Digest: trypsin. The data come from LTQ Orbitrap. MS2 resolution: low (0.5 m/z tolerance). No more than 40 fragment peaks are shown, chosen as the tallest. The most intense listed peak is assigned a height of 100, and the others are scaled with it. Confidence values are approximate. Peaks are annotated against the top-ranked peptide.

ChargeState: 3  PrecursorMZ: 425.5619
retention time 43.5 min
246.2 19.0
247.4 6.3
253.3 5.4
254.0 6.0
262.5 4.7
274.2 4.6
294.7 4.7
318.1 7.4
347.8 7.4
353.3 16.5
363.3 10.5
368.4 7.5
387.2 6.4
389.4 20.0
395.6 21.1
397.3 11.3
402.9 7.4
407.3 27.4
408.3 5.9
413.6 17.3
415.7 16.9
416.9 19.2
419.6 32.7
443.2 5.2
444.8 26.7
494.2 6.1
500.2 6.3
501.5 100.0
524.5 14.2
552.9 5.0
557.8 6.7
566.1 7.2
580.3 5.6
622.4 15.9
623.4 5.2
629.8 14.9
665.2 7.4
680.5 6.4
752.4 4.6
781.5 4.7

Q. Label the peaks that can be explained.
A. 363.3 = y3 +PIK[Label:13C(6)]; 622.4 = y6 +GAM; 444.8 = y8²⁺ +HE; 501.5 = y9²⁺ +I; 274.2 = b2 +C[Carbamidomethyl]L; 387.2 = b3 +I; 524.5 = b4 +H; 781.5 = b7 +EGA; 246.2 = a2; 419.6 = prec-H2O³⁺; 623.4 = y6 iso1

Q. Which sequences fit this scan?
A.
1) C[Carbamidomethyl]LIHEGAMPIK[Label:13C(6)], high, 99%

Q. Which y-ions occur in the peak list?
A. y3, y6, y8 and y9.

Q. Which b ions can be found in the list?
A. b2, b3, b4 and b7.

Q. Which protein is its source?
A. Basement membrane-specific heparan sulfate proteoglycan core protein (Hspg2, Q05793), residues 2365 to 2375.